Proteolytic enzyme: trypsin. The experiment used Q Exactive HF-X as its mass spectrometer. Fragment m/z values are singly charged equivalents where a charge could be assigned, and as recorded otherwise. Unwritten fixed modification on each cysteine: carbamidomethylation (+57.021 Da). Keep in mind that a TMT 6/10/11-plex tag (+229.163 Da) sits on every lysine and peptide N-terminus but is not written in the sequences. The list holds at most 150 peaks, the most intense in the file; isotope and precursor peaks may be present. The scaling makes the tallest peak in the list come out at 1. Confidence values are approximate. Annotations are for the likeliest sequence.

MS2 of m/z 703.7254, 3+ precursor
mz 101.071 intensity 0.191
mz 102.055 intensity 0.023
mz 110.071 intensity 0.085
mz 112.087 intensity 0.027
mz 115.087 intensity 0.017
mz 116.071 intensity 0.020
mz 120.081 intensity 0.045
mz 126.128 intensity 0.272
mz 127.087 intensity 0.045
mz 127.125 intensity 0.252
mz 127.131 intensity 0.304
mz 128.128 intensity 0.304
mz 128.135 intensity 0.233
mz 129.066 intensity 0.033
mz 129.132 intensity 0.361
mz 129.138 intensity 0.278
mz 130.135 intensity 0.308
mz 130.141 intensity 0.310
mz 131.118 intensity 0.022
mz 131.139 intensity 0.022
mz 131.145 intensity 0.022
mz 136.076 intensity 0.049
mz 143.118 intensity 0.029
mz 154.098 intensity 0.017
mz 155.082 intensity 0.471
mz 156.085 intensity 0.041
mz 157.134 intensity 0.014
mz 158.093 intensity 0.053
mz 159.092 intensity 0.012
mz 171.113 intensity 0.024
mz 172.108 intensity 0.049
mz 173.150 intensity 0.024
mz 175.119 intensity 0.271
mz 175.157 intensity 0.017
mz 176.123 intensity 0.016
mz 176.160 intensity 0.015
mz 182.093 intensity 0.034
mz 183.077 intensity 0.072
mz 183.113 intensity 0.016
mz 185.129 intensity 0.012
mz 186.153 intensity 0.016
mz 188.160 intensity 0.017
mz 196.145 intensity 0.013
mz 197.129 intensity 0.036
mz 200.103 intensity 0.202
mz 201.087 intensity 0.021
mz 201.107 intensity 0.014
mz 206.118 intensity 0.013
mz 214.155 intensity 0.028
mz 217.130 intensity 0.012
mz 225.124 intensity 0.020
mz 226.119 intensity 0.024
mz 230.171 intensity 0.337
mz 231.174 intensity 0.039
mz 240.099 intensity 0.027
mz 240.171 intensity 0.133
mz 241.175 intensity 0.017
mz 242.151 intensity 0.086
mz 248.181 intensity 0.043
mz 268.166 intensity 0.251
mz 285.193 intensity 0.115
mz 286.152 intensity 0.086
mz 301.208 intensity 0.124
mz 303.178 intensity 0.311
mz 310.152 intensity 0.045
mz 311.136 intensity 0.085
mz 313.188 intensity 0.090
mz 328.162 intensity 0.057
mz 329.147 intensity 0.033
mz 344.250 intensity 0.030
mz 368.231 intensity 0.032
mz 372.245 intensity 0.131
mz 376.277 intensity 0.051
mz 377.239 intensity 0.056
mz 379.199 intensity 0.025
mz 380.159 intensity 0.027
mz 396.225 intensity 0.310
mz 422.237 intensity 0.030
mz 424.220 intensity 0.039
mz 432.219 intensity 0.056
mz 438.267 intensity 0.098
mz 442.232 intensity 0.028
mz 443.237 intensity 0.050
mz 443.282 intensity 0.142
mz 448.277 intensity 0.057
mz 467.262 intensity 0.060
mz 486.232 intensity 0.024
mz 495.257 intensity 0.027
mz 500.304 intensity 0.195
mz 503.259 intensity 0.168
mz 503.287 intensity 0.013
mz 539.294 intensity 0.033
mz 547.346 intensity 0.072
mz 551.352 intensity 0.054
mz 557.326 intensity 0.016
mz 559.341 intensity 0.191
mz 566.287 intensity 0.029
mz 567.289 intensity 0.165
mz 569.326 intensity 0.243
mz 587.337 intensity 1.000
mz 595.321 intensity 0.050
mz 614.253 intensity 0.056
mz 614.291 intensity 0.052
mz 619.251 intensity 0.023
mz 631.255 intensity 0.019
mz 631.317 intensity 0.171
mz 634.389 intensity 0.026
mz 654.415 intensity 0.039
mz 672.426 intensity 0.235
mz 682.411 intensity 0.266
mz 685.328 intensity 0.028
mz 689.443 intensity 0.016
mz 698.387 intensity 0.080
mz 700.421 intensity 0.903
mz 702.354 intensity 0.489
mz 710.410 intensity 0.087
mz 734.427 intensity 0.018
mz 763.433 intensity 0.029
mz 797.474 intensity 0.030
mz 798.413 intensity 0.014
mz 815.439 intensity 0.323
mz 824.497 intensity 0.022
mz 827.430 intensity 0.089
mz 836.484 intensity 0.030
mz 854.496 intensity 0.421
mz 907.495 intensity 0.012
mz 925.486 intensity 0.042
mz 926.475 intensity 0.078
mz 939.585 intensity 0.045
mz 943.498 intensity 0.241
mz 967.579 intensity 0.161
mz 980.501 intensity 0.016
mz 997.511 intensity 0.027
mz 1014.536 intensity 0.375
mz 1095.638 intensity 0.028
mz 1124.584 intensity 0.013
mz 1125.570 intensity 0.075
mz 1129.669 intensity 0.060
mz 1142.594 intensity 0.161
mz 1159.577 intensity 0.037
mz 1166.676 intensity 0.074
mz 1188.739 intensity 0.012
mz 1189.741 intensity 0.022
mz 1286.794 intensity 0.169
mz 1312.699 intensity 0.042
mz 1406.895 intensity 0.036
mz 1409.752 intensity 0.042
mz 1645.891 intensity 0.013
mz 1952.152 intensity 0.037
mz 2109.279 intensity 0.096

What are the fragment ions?
587.337 b5, 700.421 b6, 155.082 int(PG), 854.496 b8, 1014.536 y9, 129.132 tag reporter, 230.171 cleaved tag, 815.439 y7, 303.178 y2, 396.225 int(PGLQ), 130.141 tag reporter, 130.135 tag reporter, 128.128 tag reporter, 127.131 tag reporter, 129.138 tag reporter, 126.128 tag reporter, 175.119 y1, 682.411 b6-H2O, 127.125 tag reporter, 268.166 int(LPG), 569.326 b5-H2O, 943.498 y8, 672.426 a6, 128.135 tag reporter, 200.103 int(QA), 500.304 b4, 559.341 a5, 101.071 imm(Q), 631.317 y5, 503.259 y4, 1142.594 y10, 967.579 b9, 443.282 b3, 372.245 b2, 301.208 b1, 313.188 int(LQA), 242.151 int(LQ), 286.152 y2-NH3, 311.136 int(QAE-H2O), 926.475 y8-NH3, 1125.570 y10-NH3, 1166.676 b11, 183.077 int(AE-H2O), 467.262 int(PGLQA), 328.162 int(QAQ), 432.219 y3, 158.093 y1-NH3, 614.291 y5-NH3, 595.321 int(PGLQAQ), 172.108 int(QA-CO), 127.087 int(PG-CO), 939.585 a9, 925.486 y8-H2O, 1312.699 y12, 1409.752 y13, 156.085 int(PG) iso1, 231.174 cleaved tag iso1, 329.147 int(QAE), 129.066 int(AG), 344.250 a2, 836.484 b8-H2O, 797.474 b7, 143.118 int(GL-CO), 685.328 y6-NH3, 214.155 int(LQ-CO), 1095.638 b10, 997.511 y9-NH3, 112.087 imm(R-NH3), 486.232 y4-NH3, 171.113 int(GL), 102.055 imm(E), 131.139 tag reporter, 131.145 tag reporter, 201.087 int(AE), 176.123 y1 iso1, 157.134 int(LA-CO), 201.107 int(QA) iso1, 798.413 y7-NH3, 1124.584 y10-H2O, 185.129 int(LA)

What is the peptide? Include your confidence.
AAAGSLPGLQAQLAQAEQR 99%

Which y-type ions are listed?
y1, y2, y3, y4, y5, y7, y8, y9, y10, y12 and y13.

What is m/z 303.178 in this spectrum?
At m/z 303.178 the ion is y2, which denotes the last 2 residues (QR), charge 1+.